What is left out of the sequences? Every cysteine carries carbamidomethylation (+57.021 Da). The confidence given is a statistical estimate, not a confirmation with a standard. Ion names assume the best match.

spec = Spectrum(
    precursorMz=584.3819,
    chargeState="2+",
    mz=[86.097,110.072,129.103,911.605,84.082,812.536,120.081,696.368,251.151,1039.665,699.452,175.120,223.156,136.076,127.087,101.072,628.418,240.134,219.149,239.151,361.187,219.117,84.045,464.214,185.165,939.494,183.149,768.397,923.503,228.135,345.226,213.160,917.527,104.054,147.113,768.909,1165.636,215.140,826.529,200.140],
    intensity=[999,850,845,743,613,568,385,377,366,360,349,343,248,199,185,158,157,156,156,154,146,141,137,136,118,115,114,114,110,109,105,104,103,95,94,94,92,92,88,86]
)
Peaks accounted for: Imm-L/I = 86.097; y9+ = 911.605; Imm-K-NH3 = 84.082; y8+ = 812.536; y10+ = 1039.665; y7+ = 699.452; y1+ = 175.120; Imm-Q = 101.072; y6+ = 628.418; b2-NH3+ = 240.134; b2-H2O+ = 239.151; Imm-Q-NH3 = 84.045
Suggested sequence: KQVLAAIGLVR
Est. probability: 99%
Modifications: none
Calculated mass: 1166.7499 Da
Error: -0.6 ppm
Matched intensity: 46%
Bonds covered: 6 of 10
Measured neutral mass: 1166.749 Da

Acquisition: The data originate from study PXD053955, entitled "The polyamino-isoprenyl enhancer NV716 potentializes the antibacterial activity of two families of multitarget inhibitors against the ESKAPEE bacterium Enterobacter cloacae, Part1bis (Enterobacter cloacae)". Sample origin: Enterobacter cloacae. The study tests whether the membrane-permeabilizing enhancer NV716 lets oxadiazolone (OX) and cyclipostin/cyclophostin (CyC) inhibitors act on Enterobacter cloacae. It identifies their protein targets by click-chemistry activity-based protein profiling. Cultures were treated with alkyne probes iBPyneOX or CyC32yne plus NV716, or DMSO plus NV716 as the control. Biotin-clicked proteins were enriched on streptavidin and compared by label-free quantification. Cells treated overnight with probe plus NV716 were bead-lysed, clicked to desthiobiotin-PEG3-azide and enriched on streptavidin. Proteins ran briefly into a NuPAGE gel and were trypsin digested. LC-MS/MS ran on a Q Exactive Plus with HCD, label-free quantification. Sample details: strain: ATCC 23355; material: cell lysate; extract: streptavidin enrichment of click-labelled proteins. For digestion, trypsin was used. Spectrometer: Q Exactive Plus. Multiply charged fragments may be listed at their singly charged m/z, since the data were charge-deconvoluted.